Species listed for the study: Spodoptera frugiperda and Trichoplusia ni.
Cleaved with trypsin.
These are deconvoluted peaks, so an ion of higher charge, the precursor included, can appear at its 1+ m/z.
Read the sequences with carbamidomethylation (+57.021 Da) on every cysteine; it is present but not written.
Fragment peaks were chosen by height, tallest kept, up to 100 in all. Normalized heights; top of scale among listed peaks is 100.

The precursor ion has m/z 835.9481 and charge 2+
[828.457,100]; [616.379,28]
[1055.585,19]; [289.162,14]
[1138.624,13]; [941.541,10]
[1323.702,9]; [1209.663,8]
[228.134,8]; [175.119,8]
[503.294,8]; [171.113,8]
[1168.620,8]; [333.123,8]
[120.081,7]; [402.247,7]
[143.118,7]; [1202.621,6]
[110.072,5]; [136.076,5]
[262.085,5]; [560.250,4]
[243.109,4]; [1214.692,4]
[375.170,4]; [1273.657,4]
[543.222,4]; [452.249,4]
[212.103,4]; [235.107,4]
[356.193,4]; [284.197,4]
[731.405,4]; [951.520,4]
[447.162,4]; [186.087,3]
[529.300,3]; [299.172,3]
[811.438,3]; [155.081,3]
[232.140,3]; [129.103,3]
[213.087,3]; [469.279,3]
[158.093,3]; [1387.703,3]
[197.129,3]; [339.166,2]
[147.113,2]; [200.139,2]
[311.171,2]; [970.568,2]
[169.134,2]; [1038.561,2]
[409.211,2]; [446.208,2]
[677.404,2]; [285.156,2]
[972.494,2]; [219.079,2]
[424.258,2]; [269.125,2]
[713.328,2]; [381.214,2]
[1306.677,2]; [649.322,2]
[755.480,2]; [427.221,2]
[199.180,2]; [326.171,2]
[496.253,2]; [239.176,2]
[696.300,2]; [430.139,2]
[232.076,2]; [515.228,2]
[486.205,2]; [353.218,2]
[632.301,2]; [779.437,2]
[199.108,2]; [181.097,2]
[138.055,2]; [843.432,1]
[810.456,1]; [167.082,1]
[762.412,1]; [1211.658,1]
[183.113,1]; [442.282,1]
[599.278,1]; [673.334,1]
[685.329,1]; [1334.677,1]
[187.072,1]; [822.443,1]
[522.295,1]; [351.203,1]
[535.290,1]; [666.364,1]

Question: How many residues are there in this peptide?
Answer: Residues: 16.

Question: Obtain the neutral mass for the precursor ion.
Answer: (m/z − 1.00728) × 2 = 1669.882 Da.

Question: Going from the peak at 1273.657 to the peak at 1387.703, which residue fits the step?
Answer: The residue matching the gap of 114.046 is asparagine (N), residue mass 114.043.

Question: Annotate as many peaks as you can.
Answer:
* 175.119 = y1 +R
* 232.140 = y2 +G
* 289.162 = y3 +G
* 402.247 = y4 +I
* 503.294 = y5 +T
* 616.379 = y6 +L
* 731.405 = y7 +D
* 828.457 = y8 +P
* 941.541 = y9 +I
* 1055.585 = y10 +N
* 1202.621 = y11 +M(ox)
* 1273.657 = y12 +A
* 1387.703 = y13 +N
* 171.113 = b2 +GL
* 284.197 = b3 +I
* 469.279 = b5 +NA
* 843.432 = b8 +M(ox)NI
* 158.093 = y1-NH3
* 811.438 = y8-NH3
* 1038.561 = y10-NH3
* 1138.624 = y11-CH4SO
* 1209.663 = y12-CH4SO
* 1323.702 = y13-CH4SO
* 381.214 = b4-NH3
* 452.249 = b5-NH3
* 713.328 = b7-NH3
* 779.437 = b8-CH4SO
* 143.118 = a2
* 186.087 = int(NA)
* 200.139 = int(IN-CO)
* 213.087 = int(PD)
* 219.079 = int(AM(ox))
* 228.134 = int(IN)
* 262.085 = int(M(ox)N)
* 299.172 = int(INA)
* 326.171 = int(IPD)
* 333.123 = int(NAM(ox))
* 375.170 = int(M(ox)NI)
* 427.221 = int(PDLT)
* 446.208 = int(INAM(ox))
* 447.162 = int(NAM(ox)N)

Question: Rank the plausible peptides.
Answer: GLINAM(ox)NIPDLTIGGR (confidence 0.99)

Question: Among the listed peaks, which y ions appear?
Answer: y1, y2, y3, y4, y5, y6, y7, y8, y9, y10, y11, y12 and y13.